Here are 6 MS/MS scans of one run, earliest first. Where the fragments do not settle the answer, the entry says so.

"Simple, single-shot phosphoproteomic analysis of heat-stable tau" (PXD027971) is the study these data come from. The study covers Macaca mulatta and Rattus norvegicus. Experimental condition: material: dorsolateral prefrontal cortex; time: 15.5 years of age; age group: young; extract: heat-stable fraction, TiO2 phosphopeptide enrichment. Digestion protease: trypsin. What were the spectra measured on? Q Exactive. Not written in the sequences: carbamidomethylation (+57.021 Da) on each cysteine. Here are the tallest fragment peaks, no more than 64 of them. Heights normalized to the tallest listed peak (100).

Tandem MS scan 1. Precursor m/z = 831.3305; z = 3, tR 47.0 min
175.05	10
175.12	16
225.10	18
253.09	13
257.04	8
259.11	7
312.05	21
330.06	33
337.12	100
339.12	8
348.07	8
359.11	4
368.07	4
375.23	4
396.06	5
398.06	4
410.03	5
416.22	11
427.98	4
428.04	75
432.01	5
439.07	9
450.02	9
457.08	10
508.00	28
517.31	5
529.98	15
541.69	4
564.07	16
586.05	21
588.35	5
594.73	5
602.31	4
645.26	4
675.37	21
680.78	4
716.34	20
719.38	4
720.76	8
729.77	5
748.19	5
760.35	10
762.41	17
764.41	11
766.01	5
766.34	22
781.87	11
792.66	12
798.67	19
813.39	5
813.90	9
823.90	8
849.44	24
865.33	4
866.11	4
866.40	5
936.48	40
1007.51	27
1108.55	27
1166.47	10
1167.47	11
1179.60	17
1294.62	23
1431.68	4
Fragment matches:
y1 +R 175.12
y3 +TV 375.23
y5 +AA 517.31
y6 +A 588.35
y7 +S 675.37
y8 +S 762.41
y9 +S 849.44
y10 +S 936.48
y11 +A 1007.51
y12 +T 1108.55
y13 +A 1179.60
y14 +D 1294.62
y15 +H 1431.68
y15(2+) 716.34
y17(2+) +SK 823.90
b2 +HS 225.10
y9-H2O(2+) 416.22
b7-H3PO4 748.19
b14-H3PO4(2+) 729.77
p-H3PO4(3+) 798.67
Ranking:
- HSDS(ph)GS(ph)DSKHDATASSSSAAATVR | medium, 80%
- HS(ph)DSGS(ph)DSKHDATASSSSAAATVR | very low, 10%
- HS(ph)DS(ph)GSDSKHDATASSSSAAATVR | very low, 5%
The fragments leave the site open.

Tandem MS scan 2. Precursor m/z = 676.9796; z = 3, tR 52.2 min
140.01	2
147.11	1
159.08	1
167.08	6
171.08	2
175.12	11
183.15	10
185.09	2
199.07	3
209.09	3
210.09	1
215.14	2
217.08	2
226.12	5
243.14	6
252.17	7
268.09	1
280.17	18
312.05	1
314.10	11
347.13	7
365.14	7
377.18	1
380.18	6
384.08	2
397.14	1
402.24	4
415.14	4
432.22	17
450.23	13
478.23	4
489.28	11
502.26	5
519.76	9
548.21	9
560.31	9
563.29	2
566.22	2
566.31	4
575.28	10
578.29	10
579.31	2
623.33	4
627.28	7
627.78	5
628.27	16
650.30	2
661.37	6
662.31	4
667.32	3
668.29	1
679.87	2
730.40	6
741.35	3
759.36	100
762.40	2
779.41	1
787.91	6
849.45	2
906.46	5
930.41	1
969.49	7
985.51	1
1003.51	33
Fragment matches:
y1 +R 175.12
y4 +GVA 402.24
y5 +S 489.28
y6 +A 560.31
y7 +T 661.37
y8 +T 762.40
y9 +S 849.45
y10 +G 906.46
y11 +P 1003.51
y11(2+) 502.26
y12(2+) +K 566.31
y13(2+) +N 623.33
y14(2+) +L 679.87
y15(2+) +T 730.40
y16(2+) +D 787.91
b2 +AS 159.08
y11-H2O 985.51
y16-NH3(2+) 779.41
int(SS(ph)E) 384.08
Ranking:
- ASS(ph)EDTLNKPGSTTASGVAR | fairly high, 85%
- AS(ph)SEDTLNKPGSTTASGVAR | very low, 15%
The fragments leave the site open.
Elemental formula: C78H134N25O36P
Precursor error: +0.4 ppm
Bond coverage: 15 of 19
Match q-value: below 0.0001
Order taken from the database: A1-S2, S3-E4, G17-A19

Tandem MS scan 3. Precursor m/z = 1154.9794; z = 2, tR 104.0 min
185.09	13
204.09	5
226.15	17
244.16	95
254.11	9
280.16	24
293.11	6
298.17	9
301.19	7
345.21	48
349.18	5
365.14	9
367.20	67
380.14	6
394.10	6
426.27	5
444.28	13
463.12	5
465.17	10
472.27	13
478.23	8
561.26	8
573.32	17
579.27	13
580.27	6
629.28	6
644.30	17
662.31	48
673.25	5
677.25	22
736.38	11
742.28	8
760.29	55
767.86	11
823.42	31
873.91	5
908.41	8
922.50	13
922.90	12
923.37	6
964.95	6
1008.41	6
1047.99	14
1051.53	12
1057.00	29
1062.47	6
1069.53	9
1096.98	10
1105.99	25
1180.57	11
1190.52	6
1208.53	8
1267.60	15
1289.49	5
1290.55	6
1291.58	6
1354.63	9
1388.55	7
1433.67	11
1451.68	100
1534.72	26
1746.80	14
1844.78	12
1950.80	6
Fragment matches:
y2 +PK 244.16
y3 +T 345.21
y4 +V 444.28
y5 +E 573.32
y6 +Y 736.38
y7 +S 823.42
y9 +EV 1051.53
y10 +E 1180.57
y11 +S 1267.60
y12 +S 1354.63
y13 +P 1451.68
y16 +PDT(ph) 1844.78
y16(2+) 922.90
b2 +SP 185.09
b3 +L 298.17
b4 +S(ph) 465.17
b6 +PD 677.25
y2-H2O 226.15
y4-H2O 426.27
y13-H2O 1433.67
y14-H3PO4 1534.72
y14-H3PO4(2+) 767.86
y16-H3PO4 1746.80
y16-H3PO4(2+) 873.91
y19-H3PO4(2+) 1062.47
b3-H2O 280.16
b4-H3PO4 367.20
b6-H3PO4 579.27
b7-H3PO4 760.29
b12-H3PO4 1289.49
b13-H3PO4 1388.55
p-H3PO4(2+) 1105.99
int(YE) 293.11
int(SYE) 380.14
int(PDT(ph)) 394.10
int(PSSEEV) 629.28
Ranking:
- SPLS(ph)PDT(ph)PSSEEVSYEVTPK | high, 98%
Elemental formula: C93H147N21O43P2
Precursor error: +0.2 ppm
Bond coverage: 15 of 19
Order taken from the database: S1-P2, P5-D6, E12-V13, P19-K20

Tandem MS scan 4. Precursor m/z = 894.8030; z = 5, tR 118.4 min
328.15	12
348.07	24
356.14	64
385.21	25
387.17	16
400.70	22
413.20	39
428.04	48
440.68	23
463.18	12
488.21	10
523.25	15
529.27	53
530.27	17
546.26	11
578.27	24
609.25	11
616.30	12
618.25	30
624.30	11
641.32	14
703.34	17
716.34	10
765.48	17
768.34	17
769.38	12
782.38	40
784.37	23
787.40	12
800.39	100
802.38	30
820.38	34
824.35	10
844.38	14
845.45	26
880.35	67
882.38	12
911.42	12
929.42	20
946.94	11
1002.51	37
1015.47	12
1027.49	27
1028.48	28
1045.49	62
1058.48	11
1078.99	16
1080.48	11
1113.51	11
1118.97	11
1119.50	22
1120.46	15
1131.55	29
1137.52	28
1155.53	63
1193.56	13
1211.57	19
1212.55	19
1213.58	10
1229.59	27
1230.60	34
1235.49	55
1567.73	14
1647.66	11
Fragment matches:
y4 529.27
y5 +S 616.30
y6 +S 703.34
y7 +P 800.39
y7(2+) 400.70
y8 +E 929.42
y9 +E 1058.48
y10 +P 1155.53
y10(2+) 578.27
y14 1567.73
y14(2+) 784.37
b7 820.38
b9 +PQ 1045.49
b9(2+) 523.25
b11 +PS 1229.59
b20(2+) 1080.48
y7-H2O 782.38
y8-H2O 911.42
y10-H2O 1137.52
b3-H2O 387.17
b4-H2O 488.21
b7-H2O 802.38
b9-H2O 1027.49
b9-NH3 1028.48
b11-H2O 1211.57
b11-NH3 1212.55
b18-NH3(2+) 946.94
int(PEE) 356.14
int(PSDL) 413.20
int(YPSD) 463.18
int(PPAQET) 624.30
b11 M+1 1230.60
Ranking:
- EFQTGKEPQPSPPAQETGYSTLAQS(ph)YPSDLPEEPSSPQER | very low, 25%
- EFQTGKEPQPSPPAQETGYS(ph)TLAQSYPSDLPEEPSSPQER | very low, 25%
- EFQTGKEPQPSPPAQET(ph)GYSTLAQSYPSDLPEEPSSPQER | very low, 15%
- EFQTGKEPQPSPPAQETGYST(ph)LAQSYPSDLPEEPSSPQER | very low, 10%
- something unlisted | very low, 25%
The fragments leave the site open.

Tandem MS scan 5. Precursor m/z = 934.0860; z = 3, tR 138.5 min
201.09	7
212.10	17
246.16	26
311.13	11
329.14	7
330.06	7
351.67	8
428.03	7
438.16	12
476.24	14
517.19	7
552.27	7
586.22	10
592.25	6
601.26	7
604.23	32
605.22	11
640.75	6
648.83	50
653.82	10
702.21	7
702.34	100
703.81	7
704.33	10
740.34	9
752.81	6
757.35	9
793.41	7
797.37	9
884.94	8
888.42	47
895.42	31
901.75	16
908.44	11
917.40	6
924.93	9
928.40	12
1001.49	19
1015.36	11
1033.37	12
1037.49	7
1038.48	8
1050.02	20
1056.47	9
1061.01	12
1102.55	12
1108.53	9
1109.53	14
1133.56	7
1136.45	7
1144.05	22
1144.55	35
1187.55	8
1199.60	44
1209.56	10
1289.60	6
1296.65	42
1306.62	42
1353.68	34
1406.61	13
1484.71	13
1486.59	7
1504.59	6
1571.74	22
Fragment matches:
y6 793.41
y7 +D 908.44
y8 +E 1037.49
y9 +A 1108.53
y10 +T 1209.56
y11 +P 1306.62
y11(2+) 653.82
y19(2+) 1056.47
y11-NH3 1289.60
p-NH3(3+) 928.40
Ranking:
- YPSPPM(ox)GSVS(ph)APNLPTAEDNLEYVR | very low, 35%
- YPS(ph)PPM(ox)GSVSAPNLPTAEDNLEYVR | very low, 35%
- YPSPPM(ox)GS(ph)VSAPNLPTAEDNLEYVR | very low, 15%
The fragments leave the site open.

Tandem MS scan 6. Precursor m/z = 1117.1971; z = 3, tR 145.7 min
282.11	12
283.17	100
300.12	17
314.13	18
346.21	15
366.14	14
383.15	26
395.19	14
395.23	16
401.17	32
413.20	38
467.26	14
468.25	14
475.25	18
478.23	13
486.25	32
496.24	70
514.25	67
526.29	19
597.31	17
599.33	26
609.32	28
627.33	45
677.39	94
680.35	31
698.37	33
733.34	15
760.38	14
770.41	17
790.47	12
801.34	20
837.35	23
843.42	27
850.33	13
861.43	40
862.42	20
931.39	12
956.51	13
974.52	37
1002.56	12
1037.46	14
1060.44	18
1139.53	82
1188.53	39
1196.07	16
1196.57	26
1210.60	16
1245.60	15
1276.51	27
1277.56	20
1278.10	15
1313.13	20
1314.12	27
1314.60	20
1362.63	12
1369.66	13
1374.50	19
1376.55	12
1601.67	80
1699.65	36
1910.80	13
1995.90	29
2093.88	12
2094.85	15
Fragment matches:
y3 +QAK 346.21
y4 +E 475.25
y6 +EE 733.34
y11 1374.50
y14 +PEV 1699.65
y14(2+) 850.33
y18 2093.88
y21(2+) +PGK 1188.53
b3 +TPD 314.13
b4 +S 401.17
b5 +L 514.25
b6 +I 627.33
b7 +A 698.37
b8 +Y 861.43
b9 +I 974.52
y8-H3PO4 931.39
y9-H3PO4 1060.44
y11-H3PO4 1276.51
y14-H3PO4 1601.67
y14-H3PO4(2+) 801.34
y18-H3PO4 1995.90
y21-H3PO4(2+) 1139.53
y22-H3PO4(2+) 1196.07
y24-H3PO4(2+) 1313.13
y25-H3PO4(2+) 1369.66
b4-H2O 383.15
b5-H2O 496.24
b6-H2O 609.32
b7-H2O 680.35
b8-H2O 843.42
b9-H2O 956.51
a5 486.25
a6 599.33
int(PDS-H2O) 282.11
int(PGK) 283.17
int(PDS) 300.12
int(PSPI) 395.23
int(PDSL) 413.20
int(PGKPS) 467.26
int(PDSLI) 526.29
y22-H3PO4(2+) M+1 1196.57
Ranking:
- TPDSLIAYIPGKPSPIPEVSEES(ph)EEEEQAK | fairly high, 95%
- TPDSLIAYIPGKPSPIPEVS(ph)EESEEEEQAK | very low, 5%
The fragments leave the site open.
Elemental formula: C143H226N33O57P
Precursor error: +4.7 ppm
Bond coverage: 13 of 29
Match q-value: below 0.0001
Order taken from the database: T1-D3, P10-K12, P13-I16, P17-V19, S20-E24, Q28-K30